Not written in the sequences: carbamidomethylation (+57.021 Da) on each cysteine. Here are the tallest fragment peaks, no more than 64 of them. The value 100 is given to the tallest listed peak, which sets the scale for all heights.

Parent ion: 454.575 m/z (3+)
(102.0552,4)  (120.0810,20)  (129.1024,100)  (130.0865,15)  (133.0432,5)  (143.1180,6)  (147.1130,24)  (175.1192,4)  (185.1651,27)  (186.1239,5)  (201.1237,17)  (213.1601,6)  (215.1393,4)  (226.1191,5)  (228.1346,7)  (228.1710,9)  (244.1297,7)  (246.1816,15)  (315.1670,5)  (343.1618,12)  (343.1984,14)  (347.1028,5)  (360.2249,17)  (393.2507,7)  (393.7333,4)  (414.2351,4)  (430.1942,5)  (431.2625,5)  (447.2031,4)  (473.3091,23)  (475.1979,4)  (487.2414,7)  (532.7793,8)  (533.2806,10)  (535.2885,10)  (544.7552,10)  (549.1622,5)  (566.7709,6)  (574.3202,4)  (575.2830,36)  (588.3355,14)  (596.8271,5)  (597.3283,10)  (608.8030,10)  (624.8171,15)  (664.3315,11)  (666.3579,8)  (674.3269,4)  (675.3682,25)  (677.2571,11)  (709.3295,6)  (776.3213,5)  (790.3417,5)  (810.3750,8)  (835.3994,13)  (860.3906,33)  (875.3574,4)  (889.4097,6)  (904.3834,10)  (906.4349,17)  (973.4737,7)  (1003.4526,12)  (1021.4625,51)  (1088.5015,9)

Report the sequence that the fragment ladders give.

The precursor has m/z 454.575 and charge 3+, which gives a neutral mass of 1360.703 Da.

y series, C-terminal residue first, counted from water plus a proton (19.018):
y1 147.1130: +128.0952 = K
y2 246.1816: +99.0686 = V
y3 360.2249: +114.0433 = N
y4 473.3091: +113.0842 = L/I
y5 588.3355: +115.0264 = D
y6 675.3682: +87.0327 = S
y7 835.3994: +160.0312 = C(+57.02)
y8 906.4349: +71.0355 = A
y9 1021.4625: +115.0276 = D
The last y ion falls 340.25 short of MH+, which corresponds to a stretch that the mass alone does not identify

The b series is read from the N-terminus and starts from a proton (1.007):
b2 213.1601: +212.1528 = a mass that would fit L/I + V
b(n) 889.4097: +676.2496 = a stretch that the mass alone does not identify

Given the precursor mass, the b ion at 213.1601 and the y ion at 1021.4625 break bonds that are 128.10 apart: K

Result: [212.1528]KDACSDLNVK, incomplete where a mass is shown. Each L may be isoleucine.

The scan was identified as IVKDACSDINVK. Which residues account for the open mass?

- IV: calculated 212.152, observed 212.1528
Its calculated mass is 1360.702 Da, and the precursor gives 1360.703.

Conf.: secure, 99%
Explained peaks:
- y1, 147.1130
- y2, 246.1816
- y3, 360.2249
- y4, 473.3091
- y5, 588.3355
- y6, 675.3682
- y7, 835.3994
- y8, 906.4349
- y9, 1021.4625
- y10++, 575.2830
- y11++, 624.8171
- b2, 213.1601
- b8, 889.4097
- y1-H2O, 129.1024
- y1-NH3, 130.0865
- y2-H2O, 228.1710
- y3-NH3, 343.1984
- y9-H2O, 1003.4526
- y10-NH3++, 566.7709
- a2, 185.1651
- internal IN, 228.1346
- internal KD, 244.1297
- internal KDA, 315.1670
- internal DIN, 343.1618
- internal DAC, 347.1028
- internal VKDA, 414.2351
- internal SDIN, 430.1942
- internal KDAC, 475.1979
- imm(C(cam)), 133.0432